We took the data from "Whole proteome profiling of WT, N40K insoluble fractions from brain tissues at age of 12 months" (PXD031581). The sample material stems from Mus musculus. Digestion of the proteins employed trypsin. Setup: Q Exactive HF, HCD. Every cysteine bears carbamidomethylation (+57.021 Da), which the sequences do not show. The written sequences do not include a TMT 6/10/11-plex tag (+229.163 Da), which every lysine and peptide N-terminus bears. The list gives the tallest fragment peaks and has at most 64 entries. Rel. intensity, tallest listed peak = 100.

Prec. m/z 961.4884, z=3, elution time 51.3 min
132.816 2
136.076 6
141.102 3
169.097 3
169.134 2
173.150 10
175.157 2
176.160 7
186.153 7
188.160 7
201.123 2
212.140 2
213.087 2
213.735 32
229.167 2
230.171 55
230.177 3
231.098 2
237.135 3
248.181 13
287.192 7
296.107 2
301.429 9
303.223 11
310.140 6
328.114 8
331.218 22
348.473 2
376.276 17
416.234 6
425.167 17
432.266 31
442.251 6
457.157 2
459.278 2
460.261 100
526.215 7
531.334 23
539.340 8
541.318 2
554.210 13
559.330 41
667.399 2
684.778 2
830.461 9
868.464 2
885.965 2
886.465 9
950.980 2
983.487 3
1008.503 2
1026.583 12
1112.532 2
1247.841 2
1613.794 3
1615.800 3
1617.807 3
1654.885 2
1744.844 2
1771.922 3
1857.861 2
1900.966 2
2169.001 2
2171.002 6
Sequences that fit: {"TEVPPDDEPAYCPRPVYQYK": 0.99}
Mods: only the fixed ones
Monoisotopic mass: 2881.4362 Da
Bonds covered: 11 of 19
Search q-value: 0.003
Organism: Mus musculus
Order not shown by the fragments: P4-D6, P9-R14, P15-V16
Marked peaks:
132.816 2 ?
136.076 6 imm(Y)
141.102 3 int(PA-CO)
169.097 3 int(PA)
169.134 2 ?
173.150 10 ?
175.157 2 ?
176.160 7 ?
186.153 7 ?
188.160 7 ?
201.123 2 ?
212.140 2 ?
213.087 2 int(PD)
213.735 32 ?
229.167 2 ?
230.171 55 whole tag
230.177 3 ?
231.098 2 ?
237.135 3 ?
248.181 13 ?
287.192 7 ?
296.107 2 ?
301.429 9 ?
303.223 11 a1
310.140 6 int(PPD)
328.114 8 int(PDD)
331.218 22 b1
348.473 2 ?
376.276 17 y1
416.234 6 ?
425.167 17 int(PPDD)
432.266 31 a2
442.251 6 b2-H2O
457.157 2 int(PDDE)
459.278 2 ?
460.261 100 b2
526.215 7 ?
531.334 23 a3
539.340 8 y2
541.318 2 b3-H2O
554.210 13 int(PPDDE)
559.330 41 b3
667.399 2 y3
684.778 2 ?
830.461 9 y4
868.464 2 b6
885.965 2 y12 2+
886.465 9 ?
950.980 2 ?
983.487 3 b7
1008.503 2 ?
1026.583 12 y6
1112.532 2 b8
1247.841 2 ?
1613.794 3 ?
1615.800 3 ?
1617.807 3 ?
1654.885 2 ?
1744.844 2 ?
1771.922 3 ?
1857.861 2 ?
1900.966 2 ?
2169.001 2 ?
2171.002 6 ?